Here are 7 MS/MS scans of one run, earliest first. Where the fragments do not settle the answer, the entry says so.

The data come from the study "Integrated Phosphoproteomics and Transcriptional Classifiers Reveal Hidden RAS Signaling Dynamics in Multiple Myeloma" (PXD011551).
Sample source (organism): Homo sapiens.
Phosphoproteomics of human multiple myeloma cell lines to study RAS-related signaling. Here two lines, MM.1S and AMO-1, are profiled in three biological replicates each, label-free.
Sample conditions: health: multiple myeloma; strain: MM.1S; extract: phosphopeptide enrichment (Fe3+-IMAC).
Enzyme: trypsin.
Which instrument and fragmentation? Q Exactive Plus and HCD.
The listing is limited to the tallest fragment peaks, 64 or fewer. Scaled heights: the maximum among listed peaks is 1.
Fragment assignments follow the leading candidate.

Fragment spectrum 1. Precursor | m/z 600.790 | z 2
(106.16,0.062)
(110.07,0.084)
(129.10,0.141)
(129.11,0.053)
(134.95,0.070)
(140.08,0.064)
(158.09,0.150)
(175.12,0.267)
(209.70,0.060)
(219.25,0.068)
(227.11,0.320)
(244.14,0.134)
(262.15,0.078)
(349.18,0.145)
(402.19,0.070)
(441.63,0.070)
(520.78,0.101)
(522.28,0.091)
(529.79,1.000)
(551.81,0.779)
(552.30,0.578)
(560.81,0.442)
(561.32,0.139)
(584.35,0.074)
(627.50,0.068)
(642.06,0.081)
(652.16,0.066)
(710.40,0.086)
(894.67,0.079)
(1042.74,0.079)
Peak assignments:
m/z 551.81: parent-H3PO4^2+
m/z 227.11: b2-NH3
m/z 175.12: y1
m/z 158.09: y1-NH3
m/z 349.18: y3
m/z 244.14: b2
m/z 262.15: y2
m/z 129.11: Imm-R
Interpretation: SRQTS[+79.9663]LVSSR
Assignment confidence: about even
Could also be: SRQT[+79.9663]SLVSSR (less likely)
The peaks do not settle the modification site.

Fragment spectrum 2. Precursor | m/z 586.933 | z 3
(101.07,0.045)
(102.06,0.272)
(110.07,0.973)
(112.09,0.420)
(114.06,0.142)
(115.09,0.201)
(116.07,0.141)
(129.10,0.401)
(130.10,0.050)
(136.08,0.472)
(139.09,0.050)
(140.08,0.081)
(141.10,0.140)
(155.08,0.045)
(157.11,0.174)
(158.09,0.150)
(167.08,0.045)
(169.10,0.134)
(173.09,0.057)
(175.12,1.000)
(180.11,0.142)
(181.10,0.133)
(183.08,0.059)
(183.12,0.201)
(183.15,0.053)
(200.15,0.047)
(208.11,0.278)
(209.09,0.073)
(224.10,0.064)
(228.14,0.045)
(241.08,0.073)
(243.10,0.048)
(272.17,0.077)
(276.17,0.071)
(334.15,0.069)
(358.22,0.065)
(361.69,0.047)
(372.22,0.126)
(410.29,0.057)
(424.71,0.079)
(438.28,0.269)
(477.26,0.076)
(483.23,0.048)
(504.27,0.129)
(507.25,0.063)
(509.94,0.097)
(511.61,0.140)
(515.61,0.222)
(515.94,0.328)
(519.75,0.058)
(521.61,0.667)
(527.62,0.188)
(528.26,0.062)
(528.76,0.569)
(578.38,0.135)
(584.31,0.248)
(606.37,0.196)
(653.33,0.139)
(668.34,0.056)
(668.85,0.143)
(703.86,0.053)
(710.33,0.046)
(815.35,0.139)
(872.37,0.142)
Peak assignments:
m/z 175.12: y1
m/z 110.07: Imm-H
m/z 136.08: Imm-Y
m/z 112.09: Imm-R-NH3
m/z 438.28: b4
m/z 606.37: b6
m/z 157.11: y1-H2O
m/z 158.09: y1-NH3
m/z 578.38: a6
m/z 372.22: b7^2+
m/z 276.17: y2
m/z 410.29: a4
m/z 200.15: a2
m/z 228.14: b2
Interpretation: RAPLPAHY[+79.9663]RSSS[+79.9663]TR
Assignment confidence: less likely
Could also be: RAPLPAHY[+79.9663]RS[+79.9663]SSTR (less likely); RAPLPAHY[+79.9663]RSS[+79.9663]STR (less likely); RAPLPAHYRSS[+79.9663]S[+79.9663]TR (less likely)
The peaks do not settle the modification site.

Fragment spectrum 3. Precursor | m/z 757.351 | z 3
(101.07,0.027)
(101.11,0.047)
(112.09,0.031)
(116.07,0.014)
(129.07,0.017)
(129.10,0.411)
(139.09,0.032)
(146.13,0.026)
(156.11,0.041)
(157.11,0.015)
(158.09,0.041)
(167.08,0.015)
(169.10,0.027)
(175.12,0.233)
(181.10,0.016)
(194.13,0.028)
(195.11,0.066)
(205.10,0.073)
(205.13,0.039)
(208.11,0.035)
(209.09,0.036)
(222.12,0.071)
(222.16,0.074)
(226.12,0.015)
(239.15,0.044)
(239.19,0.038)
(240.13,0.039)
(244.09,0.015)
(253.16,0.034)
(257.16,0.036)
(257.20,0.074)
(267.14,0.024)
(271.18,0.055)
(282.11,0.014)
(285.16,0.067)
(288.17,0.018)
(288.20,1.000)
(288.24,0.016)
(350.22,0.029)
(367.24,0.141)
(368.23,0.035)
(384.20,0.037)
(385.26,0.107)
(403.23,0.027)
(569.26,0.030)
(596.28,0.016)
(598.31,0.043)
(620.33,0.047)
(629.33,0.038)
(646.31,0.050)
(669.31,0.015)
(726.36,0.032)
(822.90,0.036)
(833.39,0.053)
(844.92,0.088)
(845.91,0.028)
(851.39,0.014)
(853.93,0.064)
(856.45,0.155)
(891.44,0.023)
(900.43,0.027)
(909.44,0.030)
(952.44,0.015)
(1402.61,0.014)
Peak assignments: nothing assigned
Interpretation: no peptide assigned

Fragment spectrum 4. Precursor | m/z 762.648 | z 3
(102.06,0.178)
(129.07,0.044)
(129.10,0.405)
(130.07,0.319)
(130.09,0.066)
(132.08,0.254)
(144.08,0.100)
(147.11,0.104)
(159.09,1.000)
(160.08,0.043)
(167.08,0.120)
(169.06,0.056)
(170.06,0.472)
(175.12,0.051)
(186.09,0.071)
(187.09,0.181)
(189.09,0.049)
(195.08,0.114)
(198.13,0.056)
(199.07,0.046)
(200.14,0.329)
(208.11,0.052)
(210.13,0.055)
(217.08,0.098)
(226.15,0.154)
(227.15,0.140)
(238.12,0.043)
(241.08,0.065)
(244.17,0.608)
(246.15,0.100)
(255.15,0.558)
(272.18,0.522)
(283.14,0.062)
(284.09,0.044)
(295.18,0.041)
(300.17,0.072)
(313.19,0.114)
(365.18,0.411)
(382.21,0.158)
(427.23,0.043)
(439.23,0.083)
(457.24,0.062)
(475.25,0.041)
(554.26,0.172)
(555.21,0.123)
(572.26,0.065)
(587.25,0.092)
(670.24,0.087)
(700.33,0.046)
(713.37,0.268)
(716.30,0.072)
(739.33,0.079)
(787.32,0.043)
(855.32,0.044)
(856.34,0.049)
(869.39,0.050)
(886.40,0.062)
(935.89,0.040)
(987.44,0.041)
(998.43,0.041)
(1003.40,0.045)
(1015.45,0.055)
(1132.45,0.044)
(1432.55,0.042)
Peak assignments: nothing assigned
Interpretation: unassigned

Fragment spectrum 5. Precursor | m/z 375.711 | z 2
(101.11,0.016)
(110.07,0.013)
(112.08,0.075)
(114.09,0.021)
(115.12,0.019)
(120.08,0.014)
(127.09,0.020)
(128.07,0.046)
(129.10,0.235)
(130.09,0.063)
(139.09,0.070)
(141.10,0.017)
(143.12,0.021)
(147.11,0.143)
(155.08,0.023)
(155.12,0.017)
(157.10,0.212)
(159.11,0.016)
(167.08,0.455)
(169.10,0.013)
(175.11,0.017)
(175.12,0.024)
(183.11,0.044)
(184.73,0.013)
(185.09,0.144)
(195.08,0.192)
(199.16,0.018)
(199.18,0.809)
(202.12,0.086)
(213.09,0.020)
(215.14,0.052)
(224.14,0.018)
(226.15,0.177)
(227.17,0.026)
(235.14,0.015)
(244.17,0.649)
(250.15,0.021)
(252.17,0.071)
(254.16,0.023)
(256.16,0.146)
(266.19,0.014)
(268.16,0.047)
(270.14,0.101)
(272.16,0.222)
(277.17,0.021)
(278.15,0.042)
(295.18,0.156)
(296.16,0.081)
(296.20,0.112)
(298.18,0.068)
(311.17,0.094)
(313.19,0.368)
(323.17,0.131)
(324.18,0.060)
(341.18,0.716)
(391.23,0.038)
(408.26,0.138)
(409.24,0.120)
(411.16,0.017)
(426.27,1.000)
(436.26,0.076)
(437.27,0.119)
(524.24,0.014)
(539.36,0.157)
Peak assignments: nothing assigned
Interpretation: no confident match

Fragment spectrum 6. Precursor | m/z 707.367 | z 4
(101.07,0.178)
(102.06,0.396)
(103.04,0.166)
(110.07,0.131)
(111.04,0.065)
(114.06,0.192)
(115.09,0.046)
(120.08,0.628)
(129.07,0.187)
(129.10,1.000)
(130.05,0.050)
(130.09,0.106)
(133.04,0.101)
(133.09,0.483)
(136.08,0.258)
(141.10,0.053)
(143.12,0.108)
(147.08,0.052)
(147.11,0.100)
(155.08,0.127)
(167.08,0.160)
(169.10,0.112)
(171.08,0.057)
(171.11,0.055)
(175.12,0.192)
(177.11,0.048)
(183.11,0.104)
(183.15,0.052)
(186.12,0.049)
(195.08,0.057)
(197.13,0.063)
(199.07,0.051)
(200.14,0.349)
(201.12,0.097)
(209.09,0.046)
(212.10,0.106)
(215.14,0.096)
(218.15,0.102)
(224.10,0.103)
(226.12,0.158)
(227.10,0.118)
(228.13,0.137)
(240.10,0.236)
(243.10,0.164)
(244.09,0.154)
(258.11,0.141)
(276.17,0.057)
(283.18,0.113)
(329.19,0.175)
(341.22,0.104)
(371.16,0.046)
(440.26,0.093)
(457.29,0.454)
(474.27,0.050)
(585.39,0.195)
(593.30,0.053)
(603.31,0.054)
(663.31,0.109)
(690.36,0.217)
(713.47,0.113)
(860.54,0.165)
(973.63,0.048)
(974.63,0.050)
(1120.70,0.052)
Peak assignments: nothing assigned
Interpretation: no peptide assigned

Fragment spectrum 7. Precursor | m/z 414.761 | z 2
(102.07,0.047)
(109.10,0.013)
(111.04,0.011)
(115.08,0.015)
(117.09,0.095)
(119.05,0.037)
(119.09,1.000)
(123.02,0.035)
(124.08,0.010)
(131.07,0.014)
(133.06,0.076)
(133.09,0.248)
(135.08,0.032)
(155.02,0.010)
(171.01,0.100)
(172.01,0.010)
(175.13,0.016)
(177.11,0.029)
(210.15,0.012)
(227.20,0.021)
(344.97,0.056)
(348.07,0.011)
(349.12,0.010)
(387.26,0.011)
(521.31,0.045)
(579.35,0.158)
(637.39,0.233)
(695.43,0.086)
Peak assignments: nothing assigned
Interpretation: not identified